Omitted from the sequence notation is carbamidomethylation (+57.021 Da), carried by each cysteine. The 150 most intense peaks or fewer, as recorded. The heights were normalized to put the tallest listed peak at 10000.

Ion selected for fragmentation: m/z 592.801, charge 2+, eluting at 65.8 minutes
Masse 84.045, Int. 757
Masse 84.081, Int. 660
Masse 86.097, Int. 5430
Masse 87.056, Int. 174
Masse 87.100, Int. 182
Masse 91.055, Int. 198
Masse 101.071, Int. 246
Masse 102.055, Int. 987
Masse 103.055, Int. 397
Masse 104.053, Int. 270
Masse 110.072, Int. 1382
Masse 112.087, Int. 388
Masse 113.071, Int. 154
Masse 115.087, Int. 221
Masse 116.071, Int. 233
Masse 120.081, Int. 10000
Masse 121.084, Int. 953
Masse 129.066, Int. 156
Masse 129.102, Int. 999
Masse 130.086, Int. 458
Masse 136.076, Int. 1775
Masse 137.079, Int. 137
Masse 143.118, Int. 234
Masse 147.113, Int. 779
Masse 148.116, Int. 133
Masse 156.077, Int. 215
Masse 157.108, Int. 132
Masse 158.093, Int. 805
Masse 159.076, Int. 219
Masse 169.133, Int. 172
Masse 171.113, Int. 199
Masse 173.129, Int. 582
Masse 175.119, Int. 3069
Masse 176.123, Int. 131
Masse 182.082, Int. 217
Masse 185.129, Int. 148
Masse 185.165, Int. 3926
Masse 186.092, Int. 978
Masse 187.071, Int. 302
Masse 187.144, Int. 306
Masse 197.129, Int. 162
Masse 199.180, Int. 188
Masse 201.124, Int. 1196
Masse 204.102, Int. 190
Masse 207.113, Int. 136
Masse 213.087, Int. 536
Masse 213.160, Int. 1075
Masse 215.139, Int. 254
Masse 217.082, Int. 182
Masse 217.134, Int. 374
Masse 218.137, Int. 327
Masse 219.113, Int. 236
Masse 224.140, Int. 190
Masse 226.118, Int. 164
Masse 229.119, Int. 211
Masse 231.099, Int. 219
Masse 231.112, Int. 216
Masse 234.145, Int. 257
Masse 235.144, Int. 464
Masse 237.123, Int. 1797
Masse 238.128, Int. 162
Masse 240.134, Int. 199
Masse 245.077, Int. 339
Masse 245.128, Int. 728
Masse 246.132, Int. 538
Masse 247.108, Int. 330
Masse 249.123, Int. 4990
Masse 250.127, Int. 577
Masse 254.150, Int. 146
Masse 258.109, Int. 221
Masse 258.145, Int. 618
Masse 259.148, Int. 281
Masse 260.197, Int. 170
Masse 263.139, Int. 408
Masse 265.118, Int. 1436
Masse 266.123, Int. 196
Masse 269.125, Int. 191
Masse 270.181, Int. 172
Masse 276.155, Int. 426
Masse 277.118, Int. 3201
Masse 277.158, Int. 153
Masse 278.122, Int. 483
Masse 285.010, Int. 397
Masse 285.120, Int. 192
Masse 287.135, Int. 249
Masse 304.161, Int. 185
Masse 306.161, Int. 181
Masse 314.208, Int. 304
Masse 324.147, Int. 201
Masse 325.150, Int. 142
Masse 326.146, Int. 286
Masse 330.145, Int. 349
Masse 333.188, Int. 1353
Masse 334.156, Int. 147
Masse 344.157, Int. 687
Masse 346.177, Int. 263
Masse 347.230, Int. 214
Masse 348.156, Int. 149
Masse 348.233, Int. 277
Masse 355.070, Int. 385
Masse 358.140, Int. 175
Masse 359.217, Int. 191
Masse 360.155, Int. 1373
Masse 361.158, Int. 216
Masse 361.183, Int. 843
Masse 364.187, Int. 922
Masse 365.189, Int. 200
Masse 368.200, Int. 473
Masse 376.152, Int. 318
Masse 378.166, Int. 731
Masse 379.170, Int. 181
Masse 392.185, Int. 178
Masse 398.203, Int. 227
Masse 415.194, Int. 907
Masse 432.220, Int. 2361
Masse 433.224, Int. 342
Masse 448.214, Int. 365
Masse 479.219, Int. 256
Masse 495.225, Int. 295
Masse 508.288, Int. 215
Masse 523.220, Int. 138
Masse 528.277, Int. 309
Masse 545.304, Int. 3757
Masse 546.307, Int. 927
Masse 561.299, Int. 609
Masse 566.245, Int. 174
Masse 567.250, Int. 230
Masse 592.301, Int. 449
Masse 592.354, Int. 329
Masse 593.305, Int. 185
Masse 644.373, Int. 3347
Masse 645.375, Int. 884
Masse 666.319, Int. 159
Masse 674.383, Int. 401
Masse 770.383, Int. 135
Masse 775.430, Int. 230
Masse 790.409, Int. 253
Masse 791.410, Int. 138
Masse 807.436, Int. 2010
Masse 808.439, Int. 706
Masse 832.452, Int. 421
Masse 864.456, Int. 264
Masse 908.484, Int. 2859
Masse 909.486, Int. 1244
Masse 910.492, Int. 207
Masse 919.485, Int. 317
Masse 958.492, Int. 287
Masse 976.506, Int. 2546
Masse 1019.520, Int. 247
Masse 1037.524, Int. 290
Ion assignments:
y1: 175.119
y2: 304.161
y3: 361.183
y4: 432.220
y5: 545.304
y6: 644.373
y7: 807.436
y8: 908.484
y9: 1037.524
b2: 277.118
b3: 378.166
y1-H2O: 157.108
y1-NH3: 158.093
y2-NH3: 287.135
y3-NH3: 344.157
y4-NH3: 415.194
y5-NH3: 528.277
y7-NH3: 790.409
y9-H2O: 1019.520
b3-H2O: 360.155
b4-H2O: 523.220
a2: 249.123
int(AG-CO): 101.071
int(AG): 129.066
int(GE-CO): 159.076
int(IA): 185.129
int(VI-CO): 185.165
int(GE): 187.071
int(ET-H2O): 213.087
int(VI): 213.160
int(ET): 231.099
int(YV-CO): 235.144
int(TY-CO): 237.123
int(TY-H2O): 247.108
int(AGE): 258.109
int(YV): 263.139
int(TY): 265.118
int(TYV-H2O): 346.177
int(TYV): 364.187
Imm-E-H2O: 84.045
Imm-L/I: 86.097
Imm-E: 102.055
Imm-R-NH3: 112.087
Imm-F: 120.081
Imm-Y: 136.076
Imm-L/I iso1: 87.100
Imm-F iso1: 121.084
Imm-Y iso1: 137.079
y1 iso1: 176.123
int(TY-CO) iso1: 238.128
a2 iso1: 250.127
int(TY) iso1: 266.123
b2 iso1: 278.122
b3-H2O iso1: 361.158
int(TYV) iso1: 365.189
b3 iso1: 379.170
y4 iso1: 433.224
y5 iso1: 546.307
y6 iso1: 645.375
y7-NH3 iso1: 791.410
y7 iso1: 808.439
y8 iso1: 909.486
y8 iso2: 910.492
Proposed peptides: {"FETYVIAGER": 0.99}
Modifications: none
Elemental formula: C54H81N13O17
Calculated monoisotopic mass: 1183.5873 Da
Matched intensity: 70%

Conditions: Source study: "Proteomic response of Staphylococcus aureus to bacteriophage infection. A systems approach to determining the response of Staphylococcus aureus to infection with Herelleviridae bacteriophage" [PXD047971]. The sample analysed here came from Staphylococcus aureus. Sample details: strain: SA191REV (sequence type 239); material: cells; medium: LB. The digest was prepared with trypsin. Data acquired on Q Exactive HF.